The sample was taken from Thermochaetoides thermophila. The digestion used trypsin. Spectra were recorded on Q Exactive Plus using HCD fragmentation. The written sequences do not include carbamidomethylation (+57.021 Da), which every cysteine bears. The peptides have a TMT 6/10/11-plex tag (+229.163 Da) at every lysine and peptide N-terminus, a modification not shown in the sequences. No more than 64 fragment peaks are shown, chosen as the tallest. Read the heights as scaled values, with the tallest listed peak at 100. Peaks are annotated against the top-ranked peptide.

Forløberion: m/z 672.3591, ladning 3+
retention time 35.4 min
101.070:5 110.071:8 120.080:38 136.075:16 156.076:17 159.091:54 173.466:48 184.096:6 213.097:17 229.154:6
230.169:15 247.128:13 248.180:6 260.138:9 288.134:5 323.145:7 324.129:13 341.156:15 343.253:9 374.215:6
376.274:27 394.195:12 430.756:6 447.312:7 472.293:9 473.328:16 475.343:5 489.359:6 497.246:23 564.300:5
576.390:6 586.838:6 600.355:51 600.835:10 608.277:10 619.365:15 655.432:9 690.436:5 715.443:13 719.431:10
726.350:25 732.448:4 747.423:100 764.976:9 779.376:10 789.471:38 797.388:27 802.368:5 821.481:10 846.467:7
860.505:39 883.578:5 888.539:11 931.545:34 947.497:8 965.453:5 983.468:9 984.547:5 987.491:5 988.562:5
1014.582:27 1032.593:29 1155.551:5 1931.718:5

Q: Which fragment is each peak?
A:
  101.070 imm Q
  110.071 imm H
  120.080 imm F
  156.076 y_1
  159.091 imm W
  213.097 y_2
  230.169 tag ion
  260.138 int TW-CO
  288.134 int TW
  323.145 y_3-H2O
  324.129 y_3-NH3
  341.156 y_3
  343.253 b_1
  472.293 b_2
  497.246 y_5
  600.355 b_3
  608.277 y_6-NH3
  719.431 a_4
  726.350 y_7
  747.423 b_4
  779.376 y_8-H2O
  797.388 y_8
  860.505 b_5
  931.545 b_6
  965.453 y_9-H2O
  983.468 y_9
  1014.582 b_7-H2O
  1032.593 b_7
  1155.551 y_11

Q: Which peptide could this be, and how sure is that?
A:
1. IEQFLATWATQGVQGH	0.90

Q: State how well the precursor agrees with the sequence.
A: With a calculated m/z of 672.3564, the error comes to +3.9 ppm.